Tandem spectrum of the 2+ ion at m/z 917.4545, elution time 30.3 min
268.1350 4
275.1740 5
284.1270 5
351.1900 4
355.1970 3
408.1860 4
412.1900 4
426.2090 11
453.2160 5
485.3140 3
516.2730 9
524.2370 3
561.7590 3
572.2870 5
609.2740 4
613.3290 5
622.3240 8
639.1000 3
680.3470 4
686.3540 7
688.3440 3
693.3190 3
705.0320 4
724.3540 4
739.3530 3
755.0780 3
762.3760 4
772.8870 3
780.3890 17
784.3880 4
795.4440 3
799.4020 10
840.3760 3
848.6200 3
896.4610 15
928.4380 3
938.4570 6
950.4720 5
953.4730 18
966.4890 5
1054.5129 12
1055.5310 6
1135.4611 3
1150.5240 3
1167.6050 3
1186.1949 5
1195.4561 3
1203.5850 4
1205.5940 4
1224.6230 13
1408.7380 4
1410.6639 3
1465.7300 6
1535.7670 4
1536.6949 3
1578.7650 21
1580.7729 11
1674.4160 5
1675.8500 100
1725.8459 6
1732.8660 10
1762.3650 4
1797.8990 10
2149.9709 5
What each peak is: {"1675.8500": "y19", "1578.7650": "y18", "953.4730": "y11", "780.3890": "b9", "896.4610": "y10", "1224.6230": "y14", "1054.5129": "y12", "799.4020": "y9", "1732.8660": "y20", "516.2730": "y6", "686.3540": "y8", "1465.7300": "y17", "938.4570": "b11", "275.1740": "y3", "284.1270": "internal-P(ox)GP(ox)", "762.3760": "b9-H2O", "724.3540": "y17-H2O(2+)", "408.1860": "b5-H2O", "1205.5940": "b14", "1167.6050": "y13", "355.1970": "internal-PSGI"}
Hits:
* TGPP(ox)GPSGITGPP(ox)GP(ox)P(ox)GAAGK [0.70]

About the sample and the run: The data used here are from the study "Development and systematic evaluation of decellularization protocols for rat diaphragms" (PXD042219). Sample organism: Rattus norvegicus. Proteins were subjected to digestion with trypsin. The instrument was impact II.